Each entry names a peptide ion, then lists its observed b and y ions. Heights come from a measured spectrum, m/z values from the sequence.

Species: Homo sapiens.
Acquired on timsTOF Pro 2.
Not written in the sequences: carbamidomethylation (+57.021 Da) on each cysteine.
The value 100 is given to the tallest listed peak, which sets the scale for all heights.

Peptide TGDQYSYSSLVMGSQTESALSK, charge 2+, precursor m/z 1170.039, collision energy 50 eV
505.298 33 <y5>
565.225 48 <b5>
652.257 38 <b6>
735.388 34 <y7>
902.353 32 <b8>
950.479 37 <y9>
1007.500 14 <y10>
1138.541 48 <y11>
1201.537 30 <b11>
1237.609 100 <y12>

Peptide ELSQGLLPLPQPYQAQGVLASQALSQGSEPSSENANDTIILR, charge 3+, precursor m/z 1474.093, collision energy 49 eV
401.287 100 <y3>
628.330 70 <b6>
715.368 47 <y13(2+)>
741.414 48 <b7>
779.889 76 <y14(2+)>
838.467 46 <b8>
844.489 62 <y7>
915.526 27 <y8>
915.945 71 <y17(2+)>
951.551 99 <b9>
959.461 49 <y18(2+)>
1029.569 67 <y9>
1051.522 77 <y20(2+)>
1176.662 87 <b11>
1194.585 8 <y23(2+)>
1393.202 60 <y27(2+)>
1429.728 65 <y13>
1436.778 70 <b13>
1558.771 27 <y14>

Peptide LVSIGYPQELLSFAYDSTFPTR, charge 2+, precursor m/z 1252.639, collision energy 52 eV
373.219 97 <y3>
470.297 100 <b5>
520.288 67 <y4>
633.361 39 <b6>
708.367 57 <y6>
730.413 40 <b7>
823.394 53 <y7>
858.472 52 <b8>
986.458 35 <y8>
987.515 43 <b9>
1057.495 69 <y9>
1204.563 41 <y10>
1213.683 51 <b11>
1291.595 52 <y11>
1300.715 56 <b12>

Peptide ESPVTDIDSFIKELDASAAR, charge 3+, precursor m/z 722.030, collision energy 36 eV
314.135 42 <b3>
352.190 100 <y7(2+)>
475.262 4 <y5>
610.835 47 <y11(2+)>
629.278 35 <b6>
731.359 26 <b13(2+)>
768.407 34 <y14(2+)>
845.415 14 <b15(2+)>
924.449 26 <b17(2+)>
944.421 55 <b9>
995.486 43 <b19(2+)>
1091.489 42 <b10>
1220.663 20 <y11>

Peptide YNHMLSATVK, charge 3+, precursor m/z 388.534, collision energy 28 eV
347.229 70 <y3>
415.172 73 <b3>
418.266 71 <y4>
500.766 100 <y9(2+)>
505.298 63 <y5>
546.213 54 <b4>
618.382 47 <y6>
659.297 43 <b5>
746.329 65 <b6>
749.423 31 <y7>

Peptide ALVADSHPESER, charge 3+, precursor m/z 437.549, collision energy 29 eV
309.148 22 <y5(2+)>
377.678 27 <y6(2+)>
391.194 22 <y3>
421.194 19 <y7(2+)>
478.707 62 <y8(2+)>
514.226 23 <y9(2+)>
520.236 23 <y4>
563.760 16 <y10(2+)>
617.289 100 <y5>
620.302 16 <y11(2+)>
754.348 25 <y6>
841.380 4 <y7>
956.407 12 <y8>
1027.444 11 <y9>

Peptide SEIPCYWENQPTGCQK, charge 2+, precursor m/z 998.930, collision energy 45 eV
587.249 9 <b5>
690.324 85 <y6>
750.313 100 <b6>
818.383 64 <y7>
932.425 72 <y8>
936.392 93 <b7>
1247.547 9 <y10>